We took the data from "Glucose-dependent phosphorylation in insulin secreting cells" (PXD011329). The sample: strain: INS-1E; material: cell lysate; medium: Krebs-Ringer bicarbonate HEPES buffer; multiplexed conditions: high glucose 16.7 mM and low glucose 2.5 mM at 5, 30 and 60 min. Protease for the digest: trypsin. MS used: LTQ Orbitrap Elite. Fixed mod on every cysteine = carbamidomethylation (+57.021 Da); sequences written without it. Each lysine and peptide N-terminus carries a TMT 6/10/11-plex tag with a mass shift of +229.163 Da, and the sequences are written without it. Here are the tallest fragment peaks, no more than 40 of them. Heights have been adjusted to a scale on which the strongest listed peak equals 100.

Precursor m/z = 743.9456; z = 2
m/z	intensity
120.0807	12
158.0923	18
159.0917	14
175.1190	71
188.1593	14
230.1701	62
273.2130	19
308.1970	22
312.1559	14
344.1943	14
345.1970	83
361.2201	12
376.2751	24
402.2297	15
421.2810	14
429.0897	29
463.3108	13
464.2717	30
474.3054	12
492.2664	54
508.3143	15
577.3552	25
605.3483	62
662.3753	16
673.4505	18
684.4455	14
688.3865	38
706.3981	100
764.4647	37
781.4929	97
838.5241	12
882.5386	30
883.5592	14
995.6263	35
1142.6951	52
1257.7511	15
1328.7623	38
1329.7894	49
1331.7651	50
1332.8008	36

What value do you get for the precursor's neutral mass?
1485.877 Da, found by subtracting 1.00728 from the m/z and multiplying the difference by 2.

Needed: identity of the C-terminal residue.
R (arginine).

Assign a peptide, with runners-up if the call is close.
DFLTPPLLSVR, 0.99

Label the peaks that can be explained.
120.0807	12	immonium F
158.0923	18	y1-NH3
159.0917	14	unassigned
175.1190	71	y1
188.1593	14	unassigned
230.1701	62	intact tag
273.2130	19	unassigned
308.1970	22	internal PPL
312.1559	14	unassigned
344.1943	14	y3-NH3
345.1970	83	b1
361.2201	12	y3
376.2751	24	unassigned
402.2297	15	unassigned
421.2810	14	internal PPLL
429.0897	29	unassigned
463.3108	13	unassigned
464.2717	30	a2
474.3054	12	y4
492.2664	54	b2
508.3143	15	internal PPLLS
577.3552	25	a3
605.3483	62	b3
662.3753	16	unassigned
673.4505	18	unassigned
684.4455	14	y6
688.3865	38	b4-H2O
706.3981	100	b4
764.4647	37	y7-NH3
781.4929	97	y7
838.5241	12	unassigned
882.5386	30	y8
883.5592	14	unassigned
995.6263	35	y9
1142.6951	52	y10
1257.7511	15	unassigned
1328.7623	38	unassigned
1329.7894	49	unassigned
1331.7651	50	unassigned
1332.8008	36	unassigned

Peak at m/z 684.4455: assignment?
At m/z 684.4455 the ion is y6, which denotes the last 6 residues (PLLSVR), charge 1+.

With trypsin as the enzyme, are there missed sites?
Missed sites: 0.

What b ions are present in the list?
b1, b2, b3 and b4.

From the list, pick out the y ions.
y1, y3, y4, y6, y7, y8, y9 and y10.